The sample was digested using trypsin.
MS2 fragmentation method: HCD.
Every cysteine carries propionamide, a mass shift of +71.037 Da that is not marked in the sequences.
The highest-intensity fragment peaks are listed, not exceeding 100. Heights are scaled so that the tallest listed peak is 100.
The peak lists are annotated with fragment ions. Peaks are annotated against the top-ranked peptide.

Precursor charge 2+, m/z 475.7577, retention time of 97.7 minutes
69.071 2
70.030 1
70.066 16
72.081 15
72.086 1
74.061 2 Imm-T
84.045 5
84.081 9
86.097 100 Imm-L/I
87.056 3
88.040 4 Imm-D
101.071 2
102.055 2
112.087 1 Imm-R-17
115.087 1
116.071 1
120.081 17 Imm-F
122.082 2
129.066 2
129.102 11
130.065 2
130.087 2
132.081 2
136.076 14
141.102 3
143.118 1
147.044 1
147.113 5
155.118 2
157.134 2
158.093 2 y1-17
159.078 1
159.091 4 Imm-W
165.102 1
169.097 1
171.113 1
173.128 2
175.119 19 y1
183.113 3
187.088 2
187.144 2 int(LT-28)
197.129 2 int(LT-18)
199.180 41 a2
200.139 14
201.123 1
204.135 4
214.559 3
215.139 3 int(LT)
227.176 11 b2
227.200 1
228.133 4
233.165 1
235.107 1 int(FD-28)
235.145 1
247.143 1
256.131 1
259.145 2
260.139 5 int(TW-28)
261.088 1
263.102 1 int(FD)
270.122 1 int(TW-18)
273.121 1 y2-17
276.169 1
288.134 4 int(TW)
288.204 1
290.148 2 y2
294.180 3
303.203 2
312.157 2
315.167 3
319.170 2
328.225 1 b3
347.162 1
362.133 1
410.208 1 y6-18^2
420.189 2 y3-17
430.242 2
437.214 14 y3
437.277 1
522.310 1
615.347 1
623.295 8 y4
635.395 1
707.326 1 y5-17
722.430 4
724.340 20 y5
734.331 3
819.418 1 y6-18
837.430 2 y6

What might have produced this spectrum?
LLTWFDR
Confidence: confident